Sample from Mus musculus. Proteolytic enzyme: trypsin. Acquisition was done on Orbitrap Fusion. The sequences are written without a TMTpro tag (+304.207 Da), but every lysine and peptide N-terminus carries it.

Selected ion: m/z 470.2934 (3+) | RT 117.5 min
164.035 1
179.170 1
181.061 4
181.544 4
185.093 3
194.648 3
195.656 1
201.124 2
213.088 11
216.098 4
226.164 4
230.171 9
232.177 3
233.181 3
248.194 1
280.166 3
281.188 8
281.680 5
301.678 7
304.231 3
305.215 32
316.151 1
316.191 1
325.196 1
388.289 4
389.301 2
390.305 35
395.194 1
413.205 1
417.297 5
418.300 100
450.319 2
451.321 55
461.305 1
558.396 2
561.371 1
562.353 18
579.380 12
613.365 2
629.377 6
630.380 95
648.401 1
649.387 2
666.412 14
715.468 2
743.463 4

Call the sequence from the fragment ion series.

Precursor record: m/z 470.2934 | charge 3+ | neutral mass 1407.858 Da.

The y ions, taken from the C-terminus, build up from water plus a proton (19.018):
y1 451.321: +432.303 = K(+304.21)
y2 579.380: +128.059 = Q
y3 666.412: +87.032 = S
Spacing between the final y ion and MH+: 742.45 = a gap (residues unknown)

b series read N-terminus first; origin at a proton (1.007):
b1 418.300: +417.293 = L/I with the terminal +304.21
b3 630.380: +212.080 = a gap that may be D + P (this step gives no order)
b4 743.463: +113.083 = L/I
From the final b ion to the full peptide (MH+, water subtracted): 647.39 = a gap (residues unknown)

Combined: L<212.080>LSQK. These steps give only the mass of each gap. Each L may be isoleucine.

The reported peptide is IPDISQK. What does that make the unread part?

212.080: PD, 212.080 by calculation
Whole peptide: calculated 1407.858 Da, measured 1407.858.

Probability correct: 0.95
Explained peaks:
418.300  b(1)
630.380  b(3)
451.321  y(1)
390.305  a(1)
305.215  cleaved tag
562.353  y(2)-NH3
666.412  y(3)
579.380  y(2)
213.088  int(PD)
281.680  y(2)-NH3^2+
743.463  b(4)
216.098  int(SQ)
226.164  y(1)^2+
185.093  int(PD-CO)
649.387  y(3)-NH3
715.468  a(4)
201.124  int(IS)
413.205  int(PDIS)
648.401  y(3)-H2O
561.371  y(2)-H2O
325.196  y(3)-NH3^2+
316.151  int(DIS)